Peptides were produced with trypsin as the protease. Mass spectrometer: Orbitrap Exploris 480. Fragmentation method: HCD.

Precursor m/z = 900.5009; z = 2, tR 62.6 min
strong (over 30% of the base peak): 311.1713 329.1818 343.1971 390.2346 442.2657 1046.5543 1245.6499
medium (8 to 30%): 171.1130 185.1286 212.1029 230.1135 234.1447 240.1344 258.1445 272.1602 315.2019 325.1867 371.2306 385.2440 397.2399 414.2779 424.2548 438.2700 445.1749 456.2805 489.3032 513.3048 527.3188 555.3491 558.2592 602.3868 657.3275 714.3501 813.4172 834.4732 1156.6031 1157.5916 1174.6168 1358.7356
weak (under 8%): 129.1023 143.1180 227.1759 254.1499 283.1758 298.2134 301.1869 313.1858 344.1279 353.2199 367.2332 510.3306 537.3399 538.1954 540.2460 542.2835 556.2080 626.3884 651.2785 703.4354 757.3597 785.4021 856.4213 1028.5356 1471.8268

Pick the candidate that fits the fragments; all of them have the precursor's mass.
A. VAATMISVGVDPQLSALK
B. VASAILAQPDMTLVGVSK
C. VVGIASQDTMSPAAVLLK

The answer is B.

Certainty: 99%
Labelled peaks: y2 +SK at 234.14, y4 +GV at 390.23, y5 +V at 489.30, y6 +L at 602.39, y7 +T at 703.44, y8 +M at 834.47, y10 +PD at 1046.55, y11 +Q at 1174.62, y12 +A at 1245.65, y13 +L at 1358.74, y14 +I at 1471.83, b2 +VA at 171.11, b3 +S at 258.14, b4 +A at 329.18, b5 +I at 442.27, b6 +L at 555.35, b7 +A at 626.39, y1-H2O at 129.10, y3-H2O at 315.20, y10-H2O at 1028.54, y11-H2O at 1156.60, y11-NH3 at 1157.59, b3-H2O at 240.13, b4-H2O at 311.17, b5-H2O at 424.25, b6-H2O at 537.34, a2 at 143.12, a4 at 301.19, int AI at 185.13, int ASA-H2O at 212.10, int IL at 227.18, int ASA at 230.11, int SAI-H2O at 254.15, int SAI at 272.16, int AIL at 298.21, int LAQ at 313.19, int ASAI at 343.20, int PDM at 344.13, int TLVG at 371.23, int SAIL at 385.24, int PDMT at 445.17, int PDMTL at 558.26, int PDMTLV at 657.33